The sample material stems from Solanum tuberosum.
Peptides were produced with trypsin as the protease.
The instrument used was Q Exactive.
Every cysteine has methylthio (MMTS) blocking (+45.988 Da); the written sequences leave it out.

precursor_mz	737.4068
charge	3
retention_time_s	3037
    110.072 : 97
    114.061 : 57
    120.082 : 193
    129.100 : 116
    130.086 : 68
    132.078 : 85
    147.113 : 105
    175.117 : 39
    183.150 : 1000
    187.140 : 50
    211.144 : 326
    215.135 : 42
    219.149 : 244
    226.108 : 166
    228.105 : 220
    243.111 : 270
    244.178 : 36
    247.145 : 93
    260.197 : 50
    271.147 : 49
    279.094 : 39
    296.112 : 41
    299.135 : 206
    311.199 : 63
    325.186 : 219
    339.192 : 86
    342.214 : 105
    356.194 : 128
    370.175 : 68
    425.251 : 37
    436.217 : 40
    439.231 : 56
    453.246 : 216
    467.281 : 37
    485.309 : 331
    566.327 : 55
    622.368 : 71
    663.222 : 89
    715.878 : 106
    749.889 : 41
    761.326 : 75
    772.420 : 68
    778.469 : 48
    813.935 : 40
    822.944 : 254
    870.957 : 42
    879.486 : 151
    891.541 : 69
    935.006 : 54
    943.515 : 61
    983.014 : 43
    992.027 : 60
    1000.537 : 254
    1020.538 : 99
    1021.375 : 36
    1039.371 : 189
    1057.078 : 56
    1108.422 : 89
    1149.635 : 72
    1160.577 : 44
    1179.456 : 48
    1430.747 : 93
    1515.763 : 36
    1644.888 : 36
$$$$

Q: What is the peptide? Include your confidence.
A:
1. PINQITIGSHEELRHPGALK 99%

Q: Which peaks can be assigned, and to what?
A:
  110.072 immonium H
  130.086 y_1-17
  147.113 y_1
  183.150 a_2
  211.144 b_2
  243.111 NQ internal
  260.197 y_2
  325.186 b_3
  356.194 INQ internal
  425.251 a_4
  436.217 b_4-17
  453.246 b_4
  485.309 y_5
  566.327 b_5
  622.368 y_6
  715.878 y_13^2
  772.420 y_14^2
  778.469 y_7
  813.935 y_15-18^2
  822.944 y_15^2
  879.486 y_16^2
  935.006 y_17-17^2
  943.515 y_17^2
  992.027 y_18-17^2
  1000.537 y_18^2
  1057.078 y_19^2
  1149.635 y_10
  1430.747 y_13
  1644.888 y_15

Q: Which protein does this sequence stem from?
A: Tonoplast intrinsic protein (KY290_029183, A0ABQ7UK10), residues 2 to 21; the same sequence is also encoded elsewhere (other genes: 1).

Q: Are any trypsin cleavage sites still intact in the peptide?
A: 1, C-terminal to R14.

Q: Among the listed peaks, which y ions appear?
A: y1, y2, y5, y6, y7, y10, y13, y14, y15, y16, y17, y18 and y19.